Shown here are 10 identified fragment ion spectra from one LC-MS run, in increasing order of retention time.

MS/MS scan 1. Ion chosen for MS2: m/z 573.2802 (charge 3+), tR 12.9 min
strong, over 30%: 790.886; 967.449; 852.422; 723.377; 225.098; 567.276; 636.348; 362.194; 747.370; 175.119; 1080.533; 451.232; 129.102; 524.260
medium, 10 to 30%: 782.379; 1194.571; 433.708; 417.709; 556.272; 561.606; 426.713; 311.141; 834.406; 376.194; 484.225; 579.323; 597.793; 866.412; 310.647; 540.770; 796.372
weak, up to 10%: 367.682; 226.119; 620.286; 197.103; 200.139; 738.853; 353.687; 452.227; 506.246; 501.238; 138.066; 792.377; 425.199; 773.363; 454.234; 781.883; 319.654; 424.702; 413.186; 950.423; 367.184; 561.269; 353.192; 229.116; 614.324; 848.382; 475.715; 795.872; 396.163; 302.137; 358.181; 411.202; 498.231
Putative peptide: HSGNKNLDESGKFER (prob. 99%)
Mods: none; Theoretical neutral mass: 1716.8180 Da; Precursor error: +0.5 ppm; Matched intensity: 86%; Protein: Apolipophorins (100120378, A0A7M7G5E8); Residues: 1757-1771
Annotated peaks: [(790.886, "y14(2+)"), (967.449, "y8"), (852.422, "y7"), (723.377, "y6"), (225.098, "b2"), (567.276, "precursor-H2O(3+)"), (636.348, "y5"), (362.194, "y6(2+)"), (747.370, "y13(2+)"), (175.119, "y1"), (1080.533, "y9"), (451.232, "y3"), (524.260, "b5"), (782.379, "y14-NH3(2+)"), (1194.571, "y10"), (433.708, "b8(2+)"), (417.709, "y7-H2O(2+)"), (426.713, "y7(2+)"), (311.141, "b6-NH3(2+)"), (834.406, "y7-H2O"), (376.194, "b7(2+)"), (484.225, "y8(2+)"), (579.323, "y4"), (597.793, "y10(2+)"), (866.412, "b8"), (310.647, "b6-H2O(2+)"), (540.770, "y9(2+)"), (367.682, "b7-NH3(2+)"), (226.119, "y3(2+)"), (620.286, "b6-H2O"), (197.103, "a2"), (738.853, "y13-NH3(2+)"), (506.246, "b5-H2O"), (425.199, "b8-NH3(2+)"), (781.883, "y14-H2O(2+)"), (319.654, "b6(2+)"), (424.702, "b8-H2O(2+)"), (950.423, "y8-NH3"), (353.192, "y6-H2O(2+)"), (475.715, "y8-NH3(2+)"), (396.163, "b4"), (498.231, "b9(2+)")]

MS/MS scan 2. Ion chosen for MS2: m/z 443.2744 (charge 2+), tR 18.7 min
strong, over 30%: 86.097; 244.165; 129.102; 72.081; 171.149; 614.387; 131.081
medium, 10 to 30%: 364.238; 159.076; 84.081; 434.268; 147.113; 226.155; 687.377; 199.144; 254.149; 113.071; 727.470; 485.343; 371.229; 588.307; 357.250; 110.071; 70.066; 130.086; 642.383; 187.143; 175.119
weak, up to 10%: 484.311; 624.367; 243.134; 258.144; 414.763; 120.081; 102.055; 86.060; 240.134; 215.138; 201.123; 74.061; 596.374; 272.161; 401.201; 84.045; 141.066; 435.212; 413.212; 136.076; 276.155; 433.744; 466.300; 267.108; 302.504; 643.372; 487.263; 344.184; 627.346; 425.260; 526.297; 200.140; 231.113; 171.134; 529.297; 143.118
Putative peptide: GTIEKLPK (prob. 99%)
Mods: none; Theoretical neutral mass: 884.5331 Da; Precursor error: +1.3 ppm; Matched intensity: 72%; Protein: Phosphoenolpyruvate carboxykinase [GTP] (100115526, A0A7M7G288); Residues: 166-173
Annotated peaks: [(86.097, "Imm-L/I"), (244.165, "y2"), (129.102, "y1-H2O"), (614.387, "y5"), (131.081, "a2"), (364.238, "y6(2+)"), (159.076, "b2"), (84.081, "Imm-K-NH3"), (434.268, "precursor-H2O(2+)"), (147.113, "y1"), (226.155, "y2-H2O"), (254.149, "b3-H2O"), (727.470, "y6"), (485.343, "y4"), (371.229, "int(IEK)"), (357.250, "y3"), (70.066, "Imm-P"), (130.086, "y1-NH3"), (642.383, "b6"), (187.143, "int(TI-CO)"), (484.311, "int(IEKL)"), (624.367, "b6-H2O"), (243.134, "int(IE)"), (258.144, "int(EK)"), (414.763, "y7(2+)"), (102.055, "Imm-E"), (240.134, "int(EK-H2O)"), (215.138, "int(TI)"), (74.061, "Imm-T"), (596.374, "y5-H2O"), (272.161, "b3"), (401.201, "b4"), (84.045, "Imm-E-H2O"), (141.066, "b2-H2O"), (529.297, "b5")]

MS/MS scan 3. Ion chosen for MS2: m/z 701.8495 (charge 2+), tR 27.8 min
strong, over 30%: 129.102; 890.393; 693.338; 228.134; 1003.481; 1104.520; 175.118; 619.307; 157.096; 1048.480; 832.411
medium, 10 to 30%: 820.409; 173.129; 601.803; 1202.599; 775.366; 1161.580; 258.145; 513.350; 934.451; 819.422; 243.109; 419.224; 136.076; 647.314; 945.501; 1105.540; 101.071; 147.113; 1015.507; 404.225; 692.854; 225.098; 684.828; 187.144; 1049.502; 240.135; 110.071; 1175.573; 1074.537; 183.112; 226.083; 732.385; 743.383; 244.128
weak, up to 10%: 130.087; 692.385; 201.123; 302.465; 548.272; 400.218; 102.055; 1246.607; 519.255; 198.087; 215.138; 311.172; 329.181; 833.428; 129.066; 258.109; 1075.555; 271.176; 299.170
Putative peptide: GVAATIDQQDTQR (prob. 99%)
Mods: none; Theoretical neutral mass: 1401.6848 Da; Precursor error: -0.3 ppm; Matched intensity: 47%; Protein: Talin-1 (A0A7M7H5R8); Residues: 1160-1172
Annotated peaks: [(129.102, "a2"), (890.393, "y7"), (693.338, "precursor-NH3(2+)"), (228.134, "b3"), (1003.481, "y8"), (1104.520, "y9"), (175.118, "y1"), (157.096, "b2"), (775.366, "y6"), (647.314, "y5"), (101.071, "Imm-Q"), (404.225, "y3"), (692.854, "precursor-H2O(2+)"), (187.144, "int(TI-CO)"), (1175.573, "y10"), (244.128, "int(AAT)"), (400.218, "b5"), (1246.607, "y11"), (519.255, "y4"), (215.138, "int(TI)"), (271.176, "a4"), (299.170, "b4")]
Probable second peptide in the scan: SLGAEISEEKSPR, 2+, precursor 701.86. Ions: b2 201.123, b3 258.145, b4 329.181, y7 832.411, y8 945.501, y9 1074.537, y11 1202.599

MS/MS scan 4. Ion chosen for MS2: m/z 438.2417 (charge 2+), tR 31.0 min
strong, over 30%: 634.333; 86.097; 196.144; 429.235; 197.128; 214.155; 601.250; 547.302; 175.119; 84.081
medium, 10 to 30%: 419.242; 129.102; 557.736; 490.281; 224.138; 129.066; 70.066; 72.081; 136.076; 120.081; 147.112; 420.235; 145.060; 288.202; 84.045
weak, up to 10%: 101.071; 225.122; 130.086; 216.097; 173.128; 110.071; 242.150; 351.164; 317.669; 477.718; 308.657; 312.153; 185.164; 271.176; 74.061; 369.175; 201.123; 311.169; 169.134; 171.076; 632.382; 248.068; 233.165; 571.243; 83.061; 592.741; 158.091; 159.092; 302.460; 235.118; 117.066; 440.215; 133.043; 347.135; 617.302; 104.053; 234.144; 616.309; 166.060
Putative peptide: QISGAMIR (prob. 99%)
Mods: none; Theoretical neutral mass: 874.4695 Da; Precursor error: -0.7 ppm; Matched intensity: 58%
Annotated peaks: [(634.333, "y6"), (86.097, "Imm-L/I"), (429.235, "precursor-H2O(2+)"), (214.155, "a2"), (547.302, "y5"), (175.119, "y1"), (419.242, "y3"), (490.281, "y4"), (224.138, "b2-H2O"), (129.066, "int(GA)"), (145.060, "int(SG)"), (288.202, "y2"), (84.045, "Imm-Q-NH3"), (101.071, "a1"), (225.122, "b2-NH3"), (216.097, "int(SGA)"), (173.128, "int(IS-CO)"), (242.150, "b2"), (317.669, "y6(2+)"), (312.153, "b3-NH3"), (271.176, "y2-NH3"), (369.175, "b4-NH3"), (201.123, "int(IS)"), (311.169, "b3-H2O"), (158.091, "y1-NH3"), (117.066, "int(SG-CO)"), (440.215, "b5-NH3"), (347.135, "int(SGAM)"), (617.302, "y6-NH3"), (104.053, "Imm-M")]

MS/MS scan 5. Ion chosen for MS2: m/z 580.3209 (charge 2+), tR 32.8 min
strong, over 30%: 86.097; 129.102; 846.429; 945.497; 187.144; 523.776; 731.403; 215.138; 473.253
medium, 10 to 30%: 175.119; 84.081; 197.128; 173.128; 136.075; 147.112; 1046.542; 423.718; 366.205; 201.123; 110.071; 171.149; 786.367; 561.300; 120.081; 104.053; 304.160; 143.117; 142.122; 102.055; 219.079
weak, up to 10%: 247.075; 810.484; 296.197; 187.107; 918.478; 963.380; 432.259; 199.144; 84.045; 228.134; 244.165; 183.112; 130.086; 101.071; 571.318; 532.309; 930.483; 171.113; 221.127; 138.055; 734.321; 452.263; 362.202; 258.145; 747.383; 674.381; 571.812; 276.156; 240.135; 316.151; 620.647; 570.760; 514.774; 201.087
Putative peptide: ITVDGLEKER (prob. 99%)
Mods: none; Theoretical neutral mass: 1158.6245 Da; Precursor error: +2.4 ppm; Matched intensity: 66%; Protein: Microtubule-associated protein RP/EB family member 1 (100116194, A0A7M7HB47); Residues: 219-228
Annotated peaks: [(86.097, "Imm-L/I"), (846.429, "y7"), (945.497, "y8"), (187.144, "a2"), (523.776, "y9(2+)"), (731.403, "y6"), (215.138, "b2"), (473.253, "y8(2+)"), (175.119, "y1"), (84.081, "Imm-K-NH3"), (197.128, "b2-H2O"), (173.128, "int(TV-CO)"), (1046.542, "y9"), (423.718, "y7(2+)"), (366.205, "y6(2+)"), (201.123, "int(TV)"), (561.300, "y4"), (304.160, "y2"), (143.117, "int(GL-CO)"), (102.055, "Imm-E"), (296.197, "b3-H2O"), (432.259, "y3"), (84.045, "Imm-E-H2O"), (183.112, "int(TV-H2O)"), (571.318, "precursor-H2O(2+)"), (171.113, "int(GL)"), (258.145, "int(EK)"), (674.381, "y5"), (240.135, "int(EK-H2O)"), (316.151, "int(TVD)"), (514.774, "y9-H2O(2+)")]

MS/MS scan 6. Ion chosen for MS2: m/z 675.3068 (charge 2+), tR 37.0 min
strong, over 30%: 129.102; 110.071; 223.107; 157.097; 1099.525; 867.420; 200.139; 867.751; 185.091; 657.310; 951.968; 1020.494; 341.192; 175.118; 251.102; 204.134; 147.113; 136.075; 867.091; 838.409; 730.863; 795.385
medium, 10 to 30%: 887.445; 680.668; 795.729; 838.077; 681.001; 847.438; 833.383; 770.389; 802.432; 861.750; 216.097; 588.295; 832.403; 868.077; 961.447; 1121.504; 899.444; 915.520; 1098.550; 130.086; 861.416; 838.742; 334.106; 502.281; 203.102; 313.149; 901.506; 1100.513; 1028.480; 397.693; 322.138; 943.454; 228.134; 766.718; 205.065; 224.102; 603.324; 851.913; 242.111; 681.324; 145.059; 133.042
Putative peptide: SYAEELMNHGAK (prob. 90%)
Mods: none; Theoretical neutral mass: 1348.6082 Da; Precursor error: -6.7 ppm; Matched intensity: 34%; Protein: 15-hydroxyprostaglandin dehydrogenase [NAD(+)] (100122548, A0A7M7H9I1); Residues: 20-31
Annotated peaks: [(129.102, "y1-H2O"), (110.071, "Imm-H"), (223.107, "a2"), (1099.525, "y10"), (200.139, "y2-H2O"), (657.310, "y6"), (251.102, "b2"), (147.113, "y1"), (136.075, "Imm-Y"), (770.389, "y7"), (899.444, "y8"), (130.086, "y1-NH3"), (1028.480, "y9"), (322.138, "b3")]

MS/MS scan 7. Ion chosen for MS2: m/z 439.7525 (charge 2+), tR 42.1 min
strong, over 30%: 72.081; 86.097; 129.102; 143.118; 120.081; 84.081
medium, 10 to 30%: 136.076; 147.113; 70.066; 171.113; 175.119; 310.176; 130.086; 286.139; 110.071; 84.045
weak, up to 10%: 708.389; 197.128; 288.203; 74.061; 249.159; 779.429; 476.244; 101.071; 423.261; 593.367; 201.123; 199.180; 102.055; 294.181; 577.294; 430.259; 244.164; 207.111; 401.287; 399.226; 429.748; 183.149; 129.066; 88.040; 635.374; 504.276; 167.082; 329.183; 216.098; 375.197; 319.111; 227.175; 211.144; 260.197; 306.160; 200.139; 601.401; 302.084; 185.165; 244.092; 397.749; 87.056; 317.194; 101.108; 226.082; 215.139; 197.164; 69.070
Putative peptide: VADGLLYK (prob. 99%)
Mods: none; Theoretical neutral mass: 877.4909 Da; Precursor error: -0.5 ppm; Matched intensity: 65%; Protein: DJ-1/PfpI domain-containing protein (A0A7M7QSU8); Residues: 211-218
Annotated peaks: [(72.081, "Imm-V"), (86.097, "Imm-L/I"), (129.102, "y1-H2O"), (143.118, "a2"), (84.081, "Imm-K-NH3"), (136.076, "Imm-Y"), (147.113, "y1"), (171.113, "b2"), (310.176, "y2"), (130.086, "y1-NH3"), (286.139, "b3"), (708.389, "y6"), (779.429, "y7"), (423.261, "y3"), (593.367, "y5"), (199.180, "int(LL-CO)"), (399.226, "int(DGLL)"), (88.040, "Imm-D"), (227.175, "int(LL)"), (244.092, "int(ADG)"), (101.108, "Imm-K")]

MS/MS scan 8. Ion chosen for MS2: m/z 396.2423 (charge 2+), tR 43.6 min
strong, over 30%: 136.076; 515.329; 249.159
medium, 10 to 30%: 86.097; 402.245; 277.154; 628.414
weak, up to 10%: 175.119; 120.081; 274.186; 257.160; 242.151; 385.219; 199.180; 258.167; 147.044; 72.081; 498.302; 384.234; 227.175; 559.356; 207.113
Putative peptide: YLVAGLR (prob. 90%)
Mods: none; Theoretical neutral mass: 790.4701 Da; Precursor error: -0.1 ppm; Matched intensity: 87%
Annotated peaks: [(136.076, "Imm-Y"), (515.329, "y5"), (249.159, "a2"), (86.097, "Imm-L/I"), (277.154, "b2"), (628.414, "y6"), (175.119, "y1"), (242.151, "int(AGL)"), (258.167, "y5(2+)"), (72.081, "Imm-V"), (498.302, "y5-NH3")]

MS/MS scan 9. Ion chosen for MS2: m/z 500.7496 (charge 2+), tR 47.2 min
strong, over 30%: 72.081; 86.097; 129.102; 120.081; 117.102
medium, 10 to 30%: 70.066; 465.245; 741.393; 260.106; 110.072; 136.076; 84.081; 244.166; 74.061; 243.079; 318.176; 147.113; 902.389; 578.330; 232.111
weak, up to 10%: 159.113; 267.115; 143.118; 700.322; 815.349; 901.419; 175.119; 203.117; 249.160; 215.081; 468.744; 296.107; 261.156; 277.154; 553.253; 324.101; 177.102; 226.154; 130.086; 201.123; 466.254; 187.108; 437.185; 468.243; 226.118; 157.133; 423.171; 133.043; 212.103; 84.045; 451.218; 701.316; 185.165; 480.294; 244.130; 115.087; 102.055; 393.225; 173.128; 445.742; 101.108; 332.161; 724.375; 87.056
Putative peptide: VC[Carbamidomethyl]YIFGNK (prob. 99%)
Mods: carbamidomethylation on C2; Theoretical neutral mass: 999.4848 Da; Precursor error: -0.1 ppm; Matched intensity: 59%; Protein: GMP synthase (glutamine-hydrolyzing) (A0A7M7QSJ6); Residues: 601-608
Annotated peaks: [(72.081, "Imm-V"), (86.097, "Imm-L/I"), (129.102, "y1-H2O"), (120.081, "Imm-F"), (465.245, "y4"), (741.393, "y6"), (260.106, "b2"), (136.076, "Imm-Y"), (84.081, "Imm-K-NH3"), (318.176, "y3"), (147.113, "y1"), (578.330, "y5"), (232.111, "a2"), (901.419, "y7"), (249.160, "int(YI-CO)"), (296.107, "int(C[Carbamidomethyl]Y-CO)"), (261.156, "y2"), (277.154, "int(YI)"), (324.101, "int(C[Carbamidomethyl]Y)"), (130.086, "y1-NH3"), (437.185, "int(C[Carbamidomethyl]YI)"), (423.171, "b3"), (133.043, "Imm-C(cam)"), (451.218, "y7(2+)"), (244.130, "y2-NH3"), (101.108, "Imm-K"), (87.056, "Imm-N")]
Probable second peptide in the scan: VSDFC[Carbamidomethyl]FAR, 2+, precursor 501.23. Ions: y1 175.119, b2 187.108, y3 393.225, y4 553.253, y5 700.322, y6 815.349

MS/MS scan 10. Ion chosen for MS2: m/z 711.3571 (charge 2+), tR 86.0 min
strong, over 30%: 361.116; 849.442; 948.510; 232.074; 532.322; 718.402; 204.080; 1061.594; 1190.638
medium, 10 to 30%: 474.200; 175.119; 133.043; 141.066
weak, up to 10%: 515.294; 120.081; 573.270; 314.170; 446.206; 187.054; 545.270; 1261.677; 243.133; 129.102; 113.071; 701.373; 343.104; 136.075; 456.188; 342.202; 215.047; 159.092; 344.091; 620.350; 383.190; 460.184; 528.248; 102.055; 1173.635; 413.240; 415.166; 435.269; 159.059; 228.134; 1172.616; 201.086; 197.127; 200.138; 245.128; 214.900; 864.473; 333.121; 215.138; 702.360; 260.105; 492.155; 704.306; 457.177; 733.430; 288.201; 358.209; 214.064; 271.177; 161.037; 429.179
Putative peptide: C[Carbamidomethyl]AELVMWPFIR (prob. 99%)
Mods: carbamidomethylation on C1; Theoretical neutral mass: 1420.6995 Da; Precursor error: +0.1 ppm; Matched intensity: 90%; Protein: Uncharacterized protein (A0A7M7Q3P4); Residues: 884-894
Annotated peaks: [(361.116, "b3"), (849.442, "y6"), (948.510, "y7"), (232.074, "b2"), (532.322, "y4"), (718.402, "y5"), (204.080, "a2"), (1061.594, "y8"), (1190.638, "y9"), (474.200, "b4"), (175.119, "y1"), (133.043, "a1"), (515.294, "y4-NH3"), (120.081, "Imm-F"), (573.270, "b5"), (314.170, "int(AEL)"), (446.206, "a4"), (545.270, "a5"), (1261.677, "y10"), (243.133, "int(EL)"), (701.373, "y5-NH3"), (343.104, "b3-H2O"), (456.188, "b4-H2O"), (342.202, "int(ELV)"), (159.092, "Imm-W"), (102.055, "Imm-E"), (413.240, "int(AELV)"), (435.269, "y3"), (1172.616, "y9-H2O"), (201.086, "int(AE)"), (245.128, "int(PF)"), (333.121, "a3"), (215.138, "int(EL-CO)"), (704.306, "b6"), (288.201, "y2"), (358.209, "int(PFI)"), (214.064, "b2-H2O"), (271.177, "y2-NH3")]

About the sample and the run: The sample was sourced from Nasonia vitripennis. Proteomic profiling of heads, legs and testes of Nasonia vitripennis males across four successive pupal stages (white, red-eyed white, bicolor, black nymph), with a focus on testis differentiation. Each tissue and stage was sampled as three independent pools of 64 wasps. Digestion enzyme: trypsin. Recorded on Q Exactive HF.